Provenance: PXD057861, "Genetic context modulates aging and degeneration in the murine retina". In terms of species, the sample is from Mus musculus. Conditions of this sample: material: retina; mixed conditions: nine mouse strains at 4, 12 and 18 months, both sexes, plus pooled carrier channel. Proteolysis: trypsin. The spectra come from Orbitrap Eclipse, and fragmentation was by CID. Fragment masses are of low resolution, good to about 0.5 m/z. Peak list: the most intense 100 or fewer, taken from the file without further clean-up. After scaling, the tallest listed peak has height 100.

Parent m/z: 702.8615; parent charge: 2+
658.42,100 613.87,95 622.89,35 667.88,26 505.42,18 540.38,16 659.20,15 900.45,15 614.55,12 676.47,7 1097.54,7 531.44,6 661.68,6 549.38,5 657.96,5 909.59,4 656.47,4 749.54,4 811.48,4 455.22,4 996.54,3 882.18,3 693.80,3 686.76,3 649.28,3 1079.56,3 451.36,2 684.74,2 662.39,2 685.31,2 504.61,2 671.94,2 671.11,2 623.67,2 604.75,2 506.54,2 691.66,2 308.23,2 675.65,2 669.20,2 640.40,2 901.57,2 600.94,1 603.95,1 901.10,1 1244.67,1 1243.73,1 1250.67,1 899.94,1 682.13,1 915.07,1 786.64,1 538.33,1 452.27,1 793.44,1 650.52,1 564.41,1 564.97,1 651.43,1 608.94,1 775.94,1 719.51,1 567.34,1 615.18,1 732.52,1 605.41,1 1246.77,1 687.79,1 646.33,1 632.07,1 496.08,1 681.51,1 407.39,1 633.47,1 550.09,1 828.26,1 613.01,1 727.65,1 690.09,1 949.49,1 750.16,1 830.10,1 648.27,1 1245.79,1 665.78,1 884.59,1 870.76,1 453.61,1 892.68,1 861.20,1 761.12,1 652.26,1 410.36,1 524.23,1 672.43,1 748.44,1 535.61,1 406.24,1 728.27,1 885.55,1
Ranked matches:
#1 (+304.21)-TVPFC(+57.02)STFAA 90%
Formula: C58[13C]7H98N12[15N]2O18S
Theoretical neutral mass: 1403.7080 Da
Share of listed intensity explained: 12%
Bond coverage: 5 of 9
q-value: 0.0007
Species: Mus musculus
Measured neutral mass: 1403.708 Da
Specificity: one end was not made by the enzyme
Order not shown by the fragments: T1-V2, P3-F4, F8-A10
Fragment assignments: b2 at 505.42 | b2 13C at 506.54 | y6 at 656.47 | b4 at 749.54 | y8 at 900.45 | b5 at 909.59 | b6 at 996.54 | b7-H2O at 1079.56 | b7 at 1097.54